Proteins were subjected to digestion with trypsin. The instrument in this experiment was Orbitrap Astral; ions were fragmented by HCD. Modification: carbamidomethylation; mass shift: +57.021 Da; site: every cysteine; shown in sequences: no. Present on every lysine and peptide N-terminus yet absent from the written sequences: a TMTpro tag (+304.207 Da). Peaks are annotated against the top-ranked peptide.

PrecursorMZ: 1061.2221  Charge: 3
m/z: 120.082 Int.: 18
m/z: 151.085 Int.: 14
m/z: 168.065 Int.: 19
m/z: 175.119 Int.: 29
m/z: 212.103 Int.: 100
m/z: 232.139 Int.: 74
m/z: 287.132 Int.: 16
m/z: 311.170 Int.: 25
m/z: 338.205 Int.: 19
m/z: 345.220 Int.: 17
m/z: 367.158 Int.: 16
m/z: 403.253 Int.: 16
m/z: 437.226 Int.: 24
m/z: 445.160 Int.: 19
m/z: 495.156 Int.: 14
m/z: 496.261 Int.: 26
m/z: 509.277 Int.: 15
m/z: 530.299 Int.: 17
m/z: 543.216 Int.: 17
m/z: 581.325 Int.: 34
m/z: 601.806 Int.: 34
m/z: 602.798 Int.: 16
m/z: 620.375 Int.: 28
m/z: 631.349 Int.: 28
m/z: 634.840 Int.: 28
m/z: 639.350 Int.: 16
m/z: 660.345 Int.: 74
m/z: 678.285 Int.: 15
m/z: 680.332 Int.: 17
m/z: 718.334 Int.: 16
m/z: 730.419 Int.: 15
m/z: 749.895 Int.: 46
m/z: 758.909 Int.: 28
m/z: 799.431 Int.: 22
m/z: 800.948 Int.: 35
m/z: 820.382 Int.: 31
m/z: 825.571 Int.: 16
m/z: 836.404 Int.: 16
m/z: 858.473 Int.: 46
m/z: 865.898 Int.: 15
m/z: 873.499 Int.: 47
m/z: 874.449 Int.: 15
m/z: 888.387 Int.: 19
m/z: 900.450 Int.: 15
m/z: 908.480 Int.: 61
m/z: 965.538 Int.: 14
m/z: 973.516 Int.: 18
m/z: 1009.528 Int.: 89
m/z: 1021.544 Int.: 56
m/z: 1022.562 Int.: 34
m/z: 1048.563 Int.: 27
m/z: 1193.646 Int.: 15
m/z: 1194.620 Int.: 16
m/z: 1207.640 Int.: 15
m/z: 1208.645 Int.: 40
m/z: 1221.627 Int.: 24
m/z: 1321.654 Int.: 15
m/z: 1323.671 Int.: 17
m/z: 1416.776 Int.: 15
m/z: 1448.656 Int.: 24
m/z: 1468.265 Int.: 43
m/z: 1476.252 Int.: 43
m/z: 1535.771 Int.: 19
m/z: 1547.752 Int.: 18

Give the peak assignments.
y(1) +R 175.119
y(2) +G 232.139
y(3) +I 345.220
y(5) +QG 530.299
y(6) +T 631.349
y(7) +V 730.419
y(8) +Q 858.473
y(9) +Y 1021.544
y(10) +W 1207.640
y(11) +N 1321.654
y(13) +VD 1535.771
y(21)²⁺ 1194.620
b(2) +EF 581.325
b(6) 908.480
b(7) +T 1009.528
internal PNV 311.170
imm F 120.082

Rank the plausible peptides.
EFVGGNTPNVLTLVDNWYQVTQGIGR, 0.99